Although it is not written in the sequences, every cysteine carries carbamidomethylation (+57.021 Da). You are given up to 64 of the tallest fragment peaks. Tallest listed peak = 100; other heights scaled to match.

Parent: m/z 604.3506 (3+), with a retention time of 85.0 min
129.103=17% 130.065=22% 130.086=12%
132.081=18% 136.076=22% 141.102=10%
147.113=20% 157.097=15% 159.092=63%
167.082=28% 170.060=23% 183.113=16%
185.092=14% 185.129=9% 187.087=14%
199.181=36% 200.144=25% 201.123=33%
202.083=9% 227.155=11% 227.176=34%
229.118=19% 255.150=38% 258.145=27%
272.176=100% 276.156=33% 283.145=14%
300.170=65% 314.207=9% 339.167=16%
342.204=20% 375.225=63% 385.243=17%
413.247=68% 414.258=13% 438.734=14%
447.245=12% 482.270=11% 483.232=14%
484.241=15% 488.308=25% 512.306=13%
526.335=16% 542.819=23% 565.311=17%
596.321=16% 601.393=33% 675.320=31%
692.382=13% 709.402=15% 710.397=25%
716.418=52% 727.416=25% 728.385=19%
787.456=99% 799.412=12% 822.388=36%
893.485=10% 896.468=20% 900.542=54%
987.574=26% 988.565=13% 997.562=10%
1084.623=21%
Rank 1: WLLLSNPSLADLIVEK - near certain
Elemental formula: C85H139N19O24; Calculated mass: 1810.0240 Da; Mass error: +3.3 ppm
Identified fragments: y1-H2O (129.103); y1-NH3 (130.086); y1 (147.113); internal PS-CO (157.097); imm. W (159.092); internal PS-H2O (167.082); internal LS-H2O (183.113); internal PS (185.092); internal LA (185.129); internal LL-CO (199.181); internal LS (201.123); internal SN (202.083); internal LL (227.176); internal DL (229.118); y2-H2O (258.145); a2 (272.176); y2 (276.156); b2 (300.170); internal LLS (314.207); internal DLI (342.204); y3 (375.225); internal PSLAD (484.241); y4 (488.308); b4 (526.335); y10++ (542.819); y5 (601.393); b6-H2O (709.402); y6 (716.418); b6 (727.416); y7 (787.456); b8-H2O (893.485); y8 (900.542); y9 (987.574); y10 (1084.623)

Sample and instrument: The digest was prepared with trypsin. Peptide fragmentation: HCD.